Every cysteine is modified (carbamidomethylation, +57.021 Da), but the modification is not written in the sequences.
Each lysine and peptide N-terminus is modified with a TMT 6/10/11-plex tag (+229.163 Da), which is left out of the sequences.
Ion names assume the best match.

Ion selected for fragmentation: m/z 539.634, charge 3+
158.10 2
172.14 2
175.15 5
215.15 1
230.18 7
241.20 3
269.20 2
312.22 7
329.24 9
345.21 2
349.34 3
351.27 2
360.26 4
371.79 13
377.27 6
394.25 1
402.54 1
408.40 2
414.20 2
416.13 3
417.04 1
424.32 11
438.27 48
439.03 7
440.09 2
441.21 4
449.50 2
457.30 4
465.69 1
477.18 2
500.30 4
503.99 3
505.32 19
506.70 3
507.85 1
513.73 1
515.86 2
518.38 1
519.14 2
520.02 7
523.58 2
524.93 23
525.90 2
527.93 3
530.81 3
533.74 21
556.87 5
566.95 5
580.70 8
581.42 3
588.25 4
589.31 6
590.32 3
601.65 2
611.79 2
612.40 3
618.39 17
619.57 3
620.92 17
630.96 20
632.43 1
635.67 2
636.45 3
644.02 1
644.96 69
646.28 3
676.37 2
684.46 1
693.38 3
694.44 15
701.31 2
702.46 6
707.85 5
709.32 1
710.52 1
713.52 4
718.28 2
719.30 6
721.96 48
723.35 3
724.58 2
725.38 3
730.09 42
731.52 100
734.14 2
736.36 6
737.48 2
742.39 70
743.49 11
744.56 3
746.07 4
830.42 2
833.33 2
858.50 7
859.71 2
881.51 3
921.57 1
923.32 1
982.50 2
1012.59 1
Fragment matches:
175.15  y1 +R
329.24  y3 +PG
457.30  y4 +Q
588.25  y5 +M
742.39  y7 +PG
500.30  y9++ +TR
556.87  y10++ +I
620.92  y11++ +Q
377.27  b1 +F
505.32  b2 +Q
618.39  b3 +I
438.27  b5++ +TR
644.96  b9++
693.38  b10++ +P
721.96  b11++ +G
158.10  y1-NH3
312.22  y3-NH3
725.38  y7-NH3
881.51  y8-NH3
702.46  b4-NH3
858.50  b5-NH3
349.34  a1
371.79  y7++ or y10+++
533.74  precursor-H2O+++
619.57  b3 M+1
743.49  y7 M+1
Match: FQITRPGMQPGR (99%)
Modifications: only the fixed ones
Chemical formula: C68[13C]4H118N21[15N]O18S
Explained intensity: 51%
Bonds covered: 9 of 11
Measured neutral mass: 1615.880 Da

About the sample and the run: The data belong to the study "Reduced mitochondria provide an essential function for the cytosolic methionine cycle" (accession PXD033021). The sample is from Paratrimastix pyriformis. Recorded for this sample: material: cells; tmt channels: differential centrifugation subcellular fractions (LOPIT). Proteins were cut into peptides with trypsin. The fragmentation method was CID, and the measurements were made on Orbitrap Fusion. Fragment tolerance: 0.5 m/z.